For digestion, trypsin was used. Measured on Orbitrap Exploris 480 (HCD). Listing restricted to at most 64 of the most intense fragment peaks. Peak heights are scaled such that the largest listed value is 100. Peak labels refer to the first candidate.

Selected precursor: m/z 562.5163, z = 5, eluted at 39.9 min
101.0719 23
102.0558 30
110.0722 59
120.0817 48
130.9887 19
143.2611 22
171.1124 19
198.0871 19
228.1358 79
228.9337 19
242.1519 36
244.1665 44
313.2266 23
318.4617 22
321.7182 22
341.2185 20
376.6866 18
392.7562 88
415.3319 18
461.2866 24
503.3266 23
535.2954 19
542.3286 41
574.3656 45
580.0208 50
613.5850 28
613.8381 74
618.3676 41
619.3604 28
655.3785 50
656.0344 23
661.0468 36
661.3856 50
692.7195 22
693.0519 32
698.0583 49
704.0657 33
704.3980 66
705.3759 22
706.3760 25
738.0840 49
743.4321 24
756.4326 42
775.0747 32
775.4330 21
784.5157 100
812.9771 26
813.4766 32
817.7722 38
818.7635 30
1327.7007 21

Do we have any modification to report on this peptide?
No, none to report.

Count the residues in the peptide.
Its length is 25 residues.

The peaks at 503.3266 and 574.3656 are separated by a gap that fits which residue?
It works out to 71.0390, which fits alanine (A) (residue mass 71.0371).

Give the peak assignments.
y7 at 784.5157; y7²⁺ at 392.7562; b3 at 228.1358; y18³⁺ iso1 at 704.3980; imm(H) at 110.0722; y17³⁺ iso1 at 661.3856; y15³⁺ at 580.0208; imm(F) at 120.0817; y5 at 574.3656; y13²⁺ at 756.4326; y16³⁺ at 618.3676; y14³⁺ at 542.3286; y17³⁺ at 661.0468; internal LQ at 242.1519; y18³⁺ at 704.0657; y14²⁺ iso1 at 813.4766; imm(E) at 102.0558; y14²⁺ at 812.9771; y8²⁺ at 461.2866; a4 at 313.2266; imm(Q) at 101.0719; y4 at 503.3266; b4 at 341.2185; internal GL at 171.1124

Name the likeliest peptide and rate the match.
{"GGLLQETEQDLLDKFSLHPLATKVR": "firm, 99%"}

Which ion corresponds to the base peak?
Identity of m/z 784.5157: y7 - the last 7 residues (PLATKVR), charge 1+.

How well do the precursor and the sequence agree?
Calculation gives m/z 562.5109, hence an error of +9.6 ppm.

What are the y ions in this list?
y4, y5, y7, y8, y13, y14, y15, y16, y17 and y18.

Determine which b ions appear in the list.
b3 and b4.